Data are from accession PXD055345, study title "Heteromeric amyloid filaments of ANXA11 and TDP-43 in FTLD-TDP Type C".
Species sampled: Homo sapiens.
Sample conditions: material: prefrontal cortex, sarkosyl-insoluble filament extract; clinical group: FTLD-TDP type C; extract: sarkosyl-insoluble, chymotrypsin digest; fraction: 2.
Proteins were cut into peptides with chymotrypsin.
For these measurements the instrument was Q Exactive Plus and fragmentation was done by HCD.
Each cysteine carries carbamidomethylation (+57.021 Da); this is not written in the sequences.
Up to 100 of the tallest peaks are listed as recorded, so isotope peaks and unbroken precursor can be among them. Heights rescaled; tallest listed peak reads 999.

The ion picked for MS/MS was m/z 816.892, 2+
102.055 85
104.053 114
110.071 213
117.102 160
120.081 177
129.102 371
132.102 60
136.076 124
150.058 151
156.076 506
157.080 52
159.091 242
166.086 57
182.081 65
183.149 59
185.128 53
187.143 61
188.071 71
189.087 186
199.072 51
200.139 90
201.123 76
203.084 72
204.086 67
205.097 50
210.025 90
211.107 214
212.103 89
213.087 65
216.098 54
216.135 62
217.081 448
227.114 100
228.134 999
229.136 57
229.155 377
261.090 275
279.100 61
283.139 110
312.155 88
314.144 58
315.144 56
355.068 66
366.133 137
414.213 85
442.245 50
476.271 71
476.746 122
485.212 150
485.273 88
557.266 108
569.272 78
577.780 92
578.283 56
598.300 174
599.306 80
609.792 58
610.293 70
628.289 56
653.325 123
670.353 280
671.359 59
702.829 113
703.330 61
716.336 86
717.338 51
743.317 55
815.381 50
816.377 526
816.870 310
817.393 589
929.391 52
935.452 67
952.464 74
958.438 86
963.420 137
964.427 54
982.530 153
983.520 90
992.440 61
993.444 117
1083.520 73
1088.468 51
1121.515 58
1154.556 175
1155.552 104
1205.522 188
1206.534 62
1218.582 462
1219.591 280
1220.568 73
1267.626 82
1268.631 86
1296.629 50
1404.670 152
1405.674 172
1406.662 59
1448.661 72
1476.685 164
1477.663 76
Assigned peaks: 102.06 E immonium, 104.05 M immonium, 150.06 y1, 261.09 y2-H2O, 279.10 y2, 366.13 y3, 442.25 b4, 476.75 b9²⁺, 557.27 b5, 569.27 b11-NH3²⁺, 577.78 b11²⁺, 578.28 b11²⁺+i, 653.33 b6-NH3, 670.35 b6, 671.36 b6+i, 935.45 b9-NH3, 952.46 b9, 963.42 y9, 964.43 y9+i, 1083.52 b10, 1154.56 b11, 1155.55 b11+i, 1267.63 b12, 1268.63 b12+i
Best match: ANKQDLPNAMAISEM (prob. 99%)
Modifications: none; Explained intensity: 19%; Bonds covered: 9 of 14; From protein: ADP-ribosylation factor 4 (ARF4, P18085); Position in protein: 125-139; Taxon: Homo sapiens; Observed mass: 1631.769 Da; Cleavage: one end was not made by the enzyme